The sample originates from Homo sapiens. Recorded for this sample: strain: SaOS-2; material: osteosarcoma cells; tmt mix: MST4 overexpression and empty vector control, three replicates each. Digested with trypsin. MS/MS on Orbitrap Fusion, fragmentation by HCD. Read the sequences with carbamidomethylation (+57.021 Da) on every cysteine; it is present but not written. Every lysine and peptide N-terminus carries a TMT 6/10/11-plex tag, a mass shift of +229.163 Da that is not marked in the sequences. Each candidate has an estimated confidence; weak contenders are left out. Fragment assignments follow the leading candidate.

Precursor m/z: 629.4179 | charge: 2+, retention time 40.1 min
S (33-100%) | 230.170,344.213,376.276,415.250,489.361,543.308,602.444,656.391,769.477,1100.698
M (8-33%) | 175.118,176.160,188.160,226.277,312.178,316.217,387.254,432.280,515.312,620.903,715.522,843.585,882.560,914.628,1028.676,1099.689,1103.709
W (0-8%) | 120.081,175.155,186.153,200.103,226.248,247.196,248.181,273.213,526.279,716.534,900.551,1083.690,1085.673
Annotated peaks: 376.276 y1; 489.361 y2; 602.444 y3; 715.522 y4; 843.585 y5; 914.628 y6; 344.213 b1; 415.250 b2; 543.308 b3; 656.391 b4; 769.477 b5; 882.560 b6; 526.279 b3-17; 316.217 a1; 387.254 a2; 515.312 a3; 620.903 parent-17^2; 200.103 internal-AQ; 230.170 intact tag
Best candidate: NAQIILK (confidence 0.99)
Modifications: only the fixed ones; Formula: C52[13C]8H106N12[15N]2O14; Theoretical neutral mass: 1256.8222 Da; Precursor error: -0.8 ppm; Explained intensity: 74%; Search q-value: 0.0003; Protein match: Integrin alpha-2 (ITGA2, P17301); Order not fixed by the main ion series: none